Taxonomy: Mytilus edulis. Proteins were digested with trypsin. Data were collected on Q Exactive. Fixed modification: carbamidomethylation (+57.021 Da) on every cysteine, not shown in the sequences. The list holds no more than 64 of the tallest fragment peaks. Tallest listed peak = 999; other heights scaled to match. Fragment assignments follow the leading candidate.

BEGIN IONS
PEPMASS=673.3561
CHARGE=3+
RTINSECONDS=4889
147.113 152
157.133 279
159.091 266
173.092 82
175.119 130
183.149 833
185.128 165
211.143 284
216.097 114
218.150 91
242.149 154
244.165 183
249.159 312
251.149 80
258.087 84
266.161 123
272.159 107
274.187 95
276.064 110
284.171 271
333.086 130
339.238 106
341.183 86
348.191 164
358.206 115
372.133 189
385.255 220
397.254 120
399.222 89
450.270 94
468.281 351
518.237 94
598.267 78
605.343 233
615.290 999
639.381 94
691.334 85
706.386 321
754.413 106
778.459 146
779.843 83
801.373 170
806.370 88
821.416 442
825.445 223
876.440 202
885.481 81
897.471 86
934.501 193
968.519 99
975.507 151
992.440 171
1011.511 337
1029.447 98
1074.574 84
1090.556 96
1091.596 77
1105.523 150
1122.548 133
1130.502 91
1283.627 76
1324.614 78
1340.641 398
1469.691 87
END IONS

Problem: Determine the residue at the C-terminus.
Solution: Lysine, symbol K.

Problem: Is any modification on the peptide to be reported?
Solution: Negative.

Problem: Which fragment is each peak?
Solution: 147.113 -> y1 +K | 244.165 -> y2 +P | 358.206 -> y3 +N | 518.237 -> y4 +C | 615.290 -> y5 +P | 801.373 -> y6 +W | 1029.447 -> y8 +NN | 1130.502 -> y9 +T | 1340.641 -> y11 +PL | 1469.691 -> y12 +E | 211.143 -> b2 +PL | 341.183 -> y3-NH3 | 598.267 -> y5-NH3 | 183.149 -> a2 | 339.238 -> internal PLK | 372.133 -> internal PCN | 468.281 -> internal PLKE | 159.091 -> imm(W)

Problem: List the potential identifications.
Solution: PLPLKEPLTNNWPCNPK
P(correct): 99%
Other contenders: none found